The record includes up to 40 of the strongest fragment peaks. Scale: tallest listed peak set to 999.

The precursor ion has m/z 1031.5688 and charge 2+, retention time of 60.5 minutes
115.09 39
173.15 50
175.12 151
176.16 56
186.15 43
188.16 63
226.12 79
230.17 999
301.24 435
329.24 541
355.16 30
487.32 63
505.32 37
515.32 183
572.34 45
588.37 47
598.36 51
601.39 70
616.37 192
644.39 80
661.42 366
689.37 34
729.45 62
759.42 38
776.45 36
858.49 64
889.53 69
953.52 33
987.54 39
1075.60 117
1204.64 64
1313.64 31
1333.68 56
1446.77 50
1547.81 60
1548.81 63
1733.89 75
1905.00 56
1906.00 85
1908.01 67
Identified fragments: 175.12: y1, 230.17: whole tag, 301.24: a1, 329.24: b1, 487.32: a2, 515.32: b2, 588.37: a3, 598.36: b3-H2O, 616.37: b3, 644.39: y3-NH3, 661.42: y3, 729.45: b4, 759.42: y4-NH3, 776.45: y4, 858.49: b5, 889.53: y5, 987.54: b6, 1075.60: y7, 1204.64: y8, 1333.68: y9, 1446.77: y10, 1547.81: y11, 1548.81: y11 13C, 1733.89: y12
Rank 1: [TMT6plex]-VWTIEEGELDK[TMT6plex]ER - firm
Molecular formula: C86[13C]8H150N20[15N]2O29
Intensity explained: 83%
Protein: Titin (Ttn, A2ASS6)
Residues: 16926-16938
Observed mass: 2061.123 Da
Order not fixed by the main ion series: G7-E8, K11-E12

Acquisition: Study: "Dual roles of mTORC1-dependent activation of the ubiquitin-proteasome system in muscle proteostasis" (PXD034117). The biological source of the sample is Mus musculus. Conditions of this sample: material: skeletal muscle. Protein cleavage by trypsin. Data were collected on Q Exactive HF.